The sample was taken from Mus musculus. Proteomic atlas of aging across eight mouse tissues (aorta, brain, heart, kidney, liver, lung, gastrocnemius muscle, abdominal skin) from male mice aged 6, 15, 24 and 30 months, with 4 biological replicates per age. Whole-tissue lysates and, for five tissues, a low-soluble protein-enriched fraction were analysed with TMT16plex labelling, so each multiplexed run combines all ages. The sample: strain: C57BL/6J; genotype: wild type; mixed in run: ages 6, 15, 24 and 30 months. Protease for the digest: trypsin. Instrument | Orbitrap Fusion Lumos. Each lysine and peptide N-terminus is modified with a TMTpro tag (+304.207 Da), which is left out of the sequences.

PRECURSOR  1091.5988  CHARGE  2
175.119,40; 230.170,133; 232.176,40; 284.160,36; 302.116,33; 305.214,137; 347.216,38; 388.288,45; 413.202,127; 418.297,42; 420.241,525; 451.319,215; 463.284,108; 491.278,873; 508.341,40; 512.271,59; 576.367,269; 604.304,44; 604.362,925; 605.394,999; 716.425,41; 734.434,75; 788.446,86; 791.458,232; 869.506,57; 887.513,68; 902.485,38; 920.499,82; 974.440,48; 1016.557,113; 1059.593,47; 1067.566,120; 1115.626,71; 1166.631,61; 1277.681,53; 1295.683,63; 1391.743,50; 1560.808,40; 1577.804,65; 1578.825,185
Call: DAIPSVEVFEGEPGK
Estimated probability: 0.99
Modified residues: only the fixed ones; Formula: C86[13C]14H158N18[15N]4O31; Calculated mass: 2181.1814 Da; Error: +0.7 ppm; Explained intensity: 91%; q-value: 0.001; From protein: Peroxiredoxin-5, mitochondrial (Prdx5, P99029); Position in protein: 56-70; Organism: Mus musculus; Peptide ends: one end was not made by the enzyme
Annotated peaks: y1 +K at 451.319, y2 +G at 508.341, y3 +P at 605.394, y4 +E at 734.434, y5 +G at 791.458, y6 +E at 920.499, y7 +F at 1067.566, y8 +V at 1166.631, y9 +E at 1295.683, y12 +PSV at 1578.825, b1 +D at 420.241, b2 +A at 491.278, b3 +I at 604.362, b5 +PS at 788.446, b6 +V at 887.513, b7 +E at 1016.557, b8 +V at 1115.626, b10 +FE at 1391.743, b12 +GE at 1577.804, y4-H2O at 716.425, y6-H2O at 902.485, y12-H2O at 1560.808, b6-H2O at 869.506, a2 at 463.284, a3 at 576.367, PSV internal at 284.160, PSVE internal at 413.202, PSVEV internal at 512.271, tag ion at 305.214